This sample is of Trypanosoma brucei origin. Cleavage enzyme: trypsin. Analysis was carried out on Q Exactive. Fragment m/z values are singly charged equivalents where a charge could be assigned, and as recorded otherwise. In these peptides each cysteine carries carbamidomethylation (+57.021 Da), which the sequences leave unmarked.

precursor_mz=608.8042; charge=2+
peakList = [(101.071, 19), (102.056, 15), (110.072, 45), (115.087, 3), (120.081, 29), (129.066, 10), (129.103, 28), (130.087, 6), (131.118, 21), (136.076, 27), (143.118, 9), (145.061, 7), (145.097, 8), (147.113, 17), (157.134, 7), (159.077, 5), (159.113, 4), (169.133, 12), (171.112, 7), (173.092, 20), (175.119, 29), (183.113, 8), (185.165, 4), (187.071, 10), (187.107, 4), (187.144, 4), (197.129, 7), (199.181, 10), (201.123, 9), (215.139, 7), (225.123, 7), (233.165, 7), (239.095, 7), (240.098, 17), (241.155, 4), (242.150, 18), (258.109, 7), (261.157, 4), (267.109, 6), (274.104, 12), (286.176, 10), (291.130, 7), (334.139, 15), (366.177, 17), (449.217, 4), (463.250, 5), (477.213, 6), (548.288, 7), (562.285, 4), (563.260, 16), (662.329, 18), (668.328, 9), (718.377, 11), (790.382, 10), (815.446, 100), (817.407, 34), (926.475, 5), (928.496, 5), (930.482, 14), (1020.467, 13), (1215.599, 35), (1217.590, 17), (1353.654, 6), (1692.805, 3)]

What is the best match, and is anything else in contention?
#1 SGEQPAVEIMR (0.99)

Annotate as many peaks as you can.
{"101.071": "immonium Q", "102.056": "immonium E", "145.061": "b2", "175.119": "y1", "274.104": "b3", "463.250": "y8-H2O²⁺", "548.288": "y4", "815.446": "y7", "926.475": "y8-NH3"}

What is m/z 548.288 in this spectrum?
m/z 548.288 is assigned as y4, that is, the last 4 residues (EIMR), charge 1+.

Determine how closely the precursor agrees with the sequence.
Calculated m/z 608.8032 implies an error of +1.7 ppm.

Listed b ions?
b2 and b3.

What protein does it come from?
Vacuolar protein sorting-associated protein 35 (Tb10.70.5460, Q38C17), residues 136 to 146.